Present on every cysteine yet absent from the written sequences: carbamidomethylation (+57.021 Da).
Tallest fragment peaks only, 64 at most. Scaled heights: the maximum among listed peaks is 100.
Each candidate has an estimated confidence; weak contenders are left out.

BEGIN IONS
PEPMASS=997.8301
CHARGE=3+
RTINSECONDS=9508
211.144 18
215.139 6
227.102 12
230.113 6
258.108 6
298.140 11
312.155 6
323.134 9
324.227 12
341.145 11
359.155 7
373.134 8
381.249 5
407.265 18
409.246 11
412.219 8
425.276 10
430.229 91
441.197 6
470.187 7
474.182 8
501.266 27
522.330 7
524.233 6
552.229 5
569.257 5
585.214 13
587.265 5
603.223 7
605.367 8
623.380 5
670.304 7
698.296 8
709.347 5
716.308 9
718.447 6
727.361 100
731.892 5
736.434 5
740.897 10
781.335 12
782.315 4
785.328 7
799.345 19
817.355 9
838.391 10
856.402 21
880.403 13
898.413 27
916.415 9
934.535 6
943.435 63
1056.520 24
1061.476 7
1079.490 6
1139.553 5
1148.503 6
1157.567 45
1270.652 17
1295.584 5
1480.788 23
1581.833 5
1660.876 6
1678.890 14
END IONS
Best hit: ETQEN(deam)LTVYSFPTPLLTLSEPEAPEGK
Assignment confidence: confident, 99%
Modifications: deamidation on N5
Elemental formula: C134H207N29O48
Theoretical neutral mass: 2990.4648 Da
Share of listed intensity explained: 85%
Cleavages seen: 16 of 26
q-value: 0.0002
Taxon: Mus musculus
Observed mass: 2990.468 Da
What each peak is: 211.14 int. PL, 215.14 int. LT, 227.10 int. EP, 230.11 int. TQ, 258.11 int. QE, 298.14 int. PEA, 324.23 int. PLL, 341.15 b_3-H2O, 359.16 b_3, 373.13 int. QEN(deam), 409.25 int. PTPL, 412.22 y_4-H2O, 425.28 int. TPLL, 430.23 y_4, 470.19 b_4-H2O, 474.18 int. TQEN(deam), 501.27 y_5, 522.33 int. PTPLL, 524.23 int. PEAPE, 585.21 b_5-H2O, 603.22 b_5, 623.38 int. PTPLLT, 698.30 b_6-H2O, 709.35 y_7-H2O, 716.31 b_6, 727.36 y_7, 731.89 y_14-H2O^2, 740.90 y_14^2, 799.35 b_7-H2O, 817.36 b_7, 838.39 y_8-H2O, 856.40 y_8, 898.41 b_8-H2O, 943.44 y_9, 1056.52 y_10, 1061.48 b_9-H2O, 1079.49 b_9, 1139.55 y_11-H2O, 1148.50 b_10-H2O, 1157.57 y_11, 1270.65 y_12, 1295.58 b_11-H2O, 1480.79 y_14, 1581.83 y_15, 1660.88 y_16-H2O, 1678.89 y_16

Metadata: The sample originates from Mus musculus. Peptides were generated by digestion with trypsin. Instrument and fragmentation method: Q Exactive Plus, HCD.